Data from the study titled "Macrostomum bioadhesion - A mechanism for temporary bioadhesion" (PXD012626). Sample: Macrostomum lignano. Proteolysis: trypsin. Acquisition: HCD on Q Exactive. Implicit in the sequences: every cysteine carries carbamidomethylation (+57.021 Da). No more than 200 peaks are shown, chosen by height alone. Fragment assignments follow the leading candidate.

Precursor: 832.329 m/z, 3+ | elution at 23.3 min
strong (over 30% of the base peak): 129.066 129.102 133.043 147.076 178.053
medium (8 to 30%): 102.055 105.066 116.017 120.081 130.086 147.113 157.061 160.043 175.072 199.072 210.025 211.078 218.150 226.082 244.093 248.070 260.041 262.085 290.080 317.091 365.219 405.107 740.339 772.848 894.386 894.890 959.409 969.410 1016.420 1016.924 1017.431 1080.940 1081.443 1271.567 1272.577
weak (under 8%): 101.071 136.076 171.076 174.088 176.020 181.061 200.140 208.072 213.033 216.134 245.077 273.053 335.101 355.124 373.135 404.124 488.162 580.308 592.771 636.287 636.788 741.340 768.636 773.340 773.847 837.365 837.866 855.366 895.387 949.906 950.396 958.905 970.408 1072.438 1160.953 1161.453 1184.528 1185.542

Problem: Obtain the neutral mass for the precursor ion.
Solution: 2493.965 Da, from (m/z − 1.00728) × 3.

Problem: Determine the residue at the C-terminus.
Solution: K, lysine.

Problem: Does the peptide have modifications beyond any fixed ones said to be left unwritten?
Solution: No, none to report.

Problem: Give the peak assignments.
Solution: 147.113 [y_1 +K], 218.150 [y_2 +A], 365.219 [y_3 +F], 580.308 [y_5 +SQ], 740.339 [y_6 +C], 855.366 [y_7 +D], 969.410 [y_8 +N], 1184.528 [y_10 +SK], 592.771 [y_10++], 1271.567 [y_11 +S], 636.287 [y_11++], 772.848 [y_13++ +CL], 837.365 [y_14++ +E], 894.386 [y_15++ +N], 958.905 [y_16++ +E], 1016.420 [y_17++ +D], 1080.940 [y_18++ +E], 1160.953 [y_19++ +C], 175.072 [b_2 +SS], 335.101 [b_3 +C], 129.102 [y_1-H2O], 130.086 [y_1-NH3], 200.140 [y_2-H2O], 949.906 [y_16-H2O++], 950.396 [y_16-NH3++], 1072.438 [y_18-NH3++], 157.061 [b_2-H2O], 317.091 [b_3-H2O], 147.076 [a_2], 216.134 [int SK], 226.082 [int EN-H2O], 244.093 [int EN], 245.077 [int ED], 248.070 [int SC], 262.085 [int CE-CO], 290.080 [int CE], 355.124 [int ENE-H2O], 373.135 [int ENE], 404.124 [int NEC], 405.107 [int CED], 488.162 [int EDEN], 101.071 [immonium Q], 102.055 [immonium E], 120.081 [immonium F], 133.043 [immonium C(cam)], 636.788 [y_11++ iso1], 741.340 [y_6 iso1], 837.866 [y_14++ iso1], 894.890 [y_15++ iso1], 895.387 [y_15++ iso2], 959.409 [y_16++ iso1], 970.408 [y_8 iso1], 1016.924 [y_17++ iso1], 1017.431 [y_17++ iso2], 1081.443 [y_18++ iso1], 1161.453 [y_19++ iso1], 1185.542 [y_10 iso1], 1272.577 [y_11 iso1]

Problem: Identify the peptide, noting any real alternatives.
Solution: SSCEDENECLSSKNDCSQFAK
Estimated confidence: 0.99

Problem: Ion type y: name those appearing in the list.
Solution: y1, y2, y3, y5, y6, y7, y8, y10, y11, y13, y14, y15, y16, y17, y18 and y19.

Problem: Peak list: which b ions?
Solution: b2 and b3.

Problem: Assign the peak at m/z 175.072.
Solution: It is b_2 at m/z 175.072: the first 2 residues (SS), charge 1+.